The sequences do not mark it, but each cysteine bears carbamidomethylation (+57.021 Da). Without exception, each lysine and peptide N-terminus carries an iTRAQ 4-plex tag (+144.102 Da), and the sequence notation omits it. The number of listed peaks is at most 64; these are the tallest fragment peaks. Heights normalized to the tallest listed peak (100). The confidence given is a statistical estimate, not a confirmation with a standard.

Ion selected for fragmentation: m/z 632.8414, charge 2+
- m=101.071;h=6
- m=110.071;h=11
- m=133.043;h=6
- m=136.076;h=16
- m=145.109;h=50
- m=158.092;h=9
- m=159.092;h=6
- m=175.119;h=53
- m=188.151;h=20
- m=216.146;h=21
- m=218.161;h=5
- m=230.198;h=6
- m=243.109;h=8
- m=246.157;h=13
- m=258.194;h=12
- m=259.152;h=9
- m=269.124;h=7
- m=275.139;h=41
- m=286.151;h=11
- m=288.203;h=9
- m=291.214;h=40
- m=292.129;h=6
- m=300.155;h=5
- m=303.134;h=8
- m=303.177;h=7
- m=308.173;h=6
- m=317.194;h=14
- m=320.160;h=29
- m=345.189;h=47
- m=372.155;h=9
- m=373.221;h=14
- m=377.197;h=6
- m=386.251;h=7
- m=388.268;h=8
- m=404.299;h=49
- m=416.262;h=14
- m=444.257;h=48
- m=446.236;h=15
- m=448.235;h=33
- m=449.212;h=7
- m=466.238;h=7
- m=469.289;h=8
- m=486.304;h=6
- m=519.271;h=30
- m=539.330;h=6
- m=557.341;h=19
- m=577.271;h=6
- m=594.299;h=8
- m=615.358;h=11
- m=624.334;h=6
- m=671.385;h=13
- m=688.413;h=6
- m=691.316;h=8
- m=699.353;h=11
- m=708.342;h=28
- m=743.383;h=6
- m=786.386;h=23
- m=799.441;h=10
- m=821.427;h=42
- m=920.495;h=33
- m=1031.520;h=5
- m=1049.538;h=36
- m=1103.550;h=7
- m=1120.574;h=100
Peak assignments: 175.119: y1 +R | 303.177: y2 +Q | 466.238: y3 +Y | 594.299: y4 +Q | 708.342: y5 +N | 821.427: y6 +L | 920.495: y7 +V | 1049.538: y8 +E | 216.146: b1 +A | 345.189: b2 +E | 444.257: b3 +V | 557.341: b4 +L | 671.385: b5 +N | 799.441: b6 +Q | 158.092: y1-NH3 | 286.151: y2-NH3 | 449.212: y3-NH3 | 577.271: y4-NH3 | 691.316: y5-NH3 | 1031.520: y8-H2O | 539.330: b4-H2O | 188.151: a1 | 317.194: a2 | 416.262: a3 | 624.334: prec-NH3++ | 243.109: internal NQ | 292.129: internal QY | 101.071: imm Q | 136.076: imm Y | 145.109: intact tag
Putative IDs:
1. AEVLNQYQR (prob. 0.99)
Theoretical neutral mass: 1263.6693 Da | Precursor mass error: -0.9 ppm | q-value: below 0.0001 | Species: Mus musculus | Measured neutral mass: 1263.668 Da | Order taken from the database: none

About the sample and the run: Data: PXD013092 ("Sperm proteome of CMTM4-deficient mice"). Sample source (organism): Mus musculus. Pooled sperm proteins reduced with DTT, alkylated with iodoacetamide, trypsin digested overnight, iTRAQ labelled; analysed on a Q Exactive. Recorded for this sample: material: sperm; itraq mix: Cmtm4 knockout and wild type. The digesting enzyme was trypsin. Mass spectrometer: Q Exactive.